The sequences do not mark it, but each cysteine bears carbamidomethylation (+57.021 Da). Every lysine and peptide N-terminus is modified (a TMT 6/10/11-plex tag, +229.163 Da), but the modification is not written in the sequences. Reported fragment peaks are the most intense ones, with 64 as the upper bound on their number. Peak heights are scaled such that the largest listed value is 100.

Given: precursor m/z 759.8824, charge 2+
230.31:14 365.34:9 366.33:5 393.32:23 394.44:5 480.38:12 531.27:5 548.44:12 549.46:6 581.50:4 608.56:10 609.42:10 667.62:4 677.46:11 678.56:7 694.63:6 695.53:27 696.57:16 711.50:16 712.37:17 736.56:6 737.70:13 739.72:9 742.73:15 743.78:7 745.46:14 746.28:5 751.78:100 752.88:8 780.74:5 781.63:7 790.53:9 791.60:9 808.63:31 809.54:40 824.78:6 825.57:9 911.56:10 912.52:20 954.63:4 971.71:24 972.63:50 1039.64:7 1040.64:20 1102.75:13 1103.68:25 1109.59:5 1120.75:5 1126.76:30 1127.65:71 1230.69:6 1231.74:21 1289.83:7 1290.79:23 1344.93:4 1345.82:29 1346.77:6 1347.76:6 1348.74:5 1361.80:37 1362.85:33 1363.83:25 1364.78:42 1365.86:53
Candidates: {"YSQSIYMQNR": 0.99}
Theoretical neutral mass: 1517.7500 Da; Mass error: +0.2 ppm; Protein's organism: Mus musculus; Precursor neutral mass: 1517.750 Da; Order not fixed by the main ion series: none
Peak identities: 365.34: a1; 393.32: b1; 394.44: b1 iso1; 480.38: b2; 548.44: y4; 608.56: b3; 667.62: a4; 677.46: b4-H2O; 695.53: b4; 696.57: b4 iso1; 711.50: y5; 790.53: b5-H2O; 791.60: b5-NH3; 808.63: b5; 911.56: y7; 954.63: b6-NH3; 971.71: b6; 1039.64: y8; 1102.75: b7; 1109.59: y9-NH3; 1126.76: y9; 1230.69: b8; 1344.93: b9

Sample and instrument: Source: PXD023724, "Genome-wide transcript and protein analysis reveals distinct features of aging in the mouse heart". Biological source: Mus musculus. Conditions of this sample: strain: Diversity Outbred; material: heart; mixed in run: 10 mice of ages 6, 12 and 18 months, both sexes. The proteins had been digested by trypsin. Instrument: Orbitrap Fusion, CID. Expect fragment mass errors of up to 0.5 m/z.